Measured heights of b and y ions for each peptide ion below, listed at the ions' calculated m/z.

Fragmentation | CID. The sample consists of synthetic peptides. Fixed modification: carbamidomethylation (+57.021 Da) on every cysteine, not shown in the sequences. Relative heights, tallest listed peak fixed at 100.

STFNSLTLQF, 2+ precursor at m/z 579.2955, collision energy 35
1) 166.09; 10 y1
2) 189.09; 1 b2
3) 294.14; 17 y2
4) 336.16; 1 b3
5) 407.23; 21 y3
6) 450.20; 7 b4
7) 508.28; 100 y4
8) 537.23; 15 b5
9) 621.36; 13 y5
10) 650.31; 73 b6
11) 708.39; 12 y6
12) 751.36; 16 b7
13) 822.44; 1 y7
14) 864.45; 12 b8
15) 969.50; 1 y8
16) 992.50; 46 b9
17) 1070.55; 1 y9

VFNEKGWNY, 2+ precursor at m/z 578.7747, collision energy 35
1) 182.08; 12 y1
2) 247.14; 25 b2
3) 296.12; 35 y2
4) 334.16; 1 y5++
5) 338.18; 1 b6++
6) 361.19; 5 b3
7) 398.68; 4 y6++
8) 431.22; 2 b7++
9) 455.71; 6 y7++
10) 482.20; 5 y3
11) 488.24; 68 b8++
12) 490.23; 14 b4
13) 529.24; 15 y8++
14) 539.22; 8 y4
15) 618.32; 10 b5
16) 667.32; 13 y5
17) 675.35; 5 b6
18) 796.36; 15 y6
19) 861.43; 48 b7
20) 910.41; 100 y7
21) 975.47; 36 b8
22) 1057.47; 7 y8

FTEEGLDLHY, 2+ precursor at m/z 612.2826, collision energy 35
1) 182.08; 1 y1
2) 249.12; 29 b2
3) 319.14; 13 y2
4) 330.67; 1 y5++
5) 359.18; 1 y6++
6) 378.17; 8 b3
7) 432.22; 31 y3
8) 488.22; 8 y8++
9) 507.21; 32 b4
10) 521.75; 29 b9++
11) 538.75; 11 y9++
12) 547.25; 66 y4
13) 564.23; 6 b5
14) 660.34; 22 y5
15) 677.31; 15 b6
16) 717.36; 88 y6
17) 792.34; 20 b7
18) 846.40; 52 y7
19) 905.43; 6 b8
20) 975.44; 100 y8
21) 1042.48; 6 b9
22) 1076.49; 11 y9

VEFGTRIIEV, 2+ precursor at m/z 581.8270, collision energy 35
1) 229.12; 50 b2
2) 247.13; 15 y2
3) 315.20; 1 y5++
4) 345.68; 1 b6++
5) 360.21; 8 y3
6) 376.19; 4 b3
7) 394.24; 1 y7++
8) 402.22; 2 b7++
9) 433.21; 2 b4
10) 458.77; 14 b8++
11) 467.77; 20 y8++
12) 473.30; 8 y4
13) 523.29; 100 b9++
14) 532.29; 3 y9++
15) 534.26; 2 b5
16) 629.40; 4 y5
17) 690.36; 6 b6
18) 730.45; 3 y6
19) 787.47; 13 y7
20) 803.44; 20 b7
21) 916.53; 84 b8
22) 934.54; 49 y8
23) 1045.57; 12 b9
24) 1063.58; 1 y9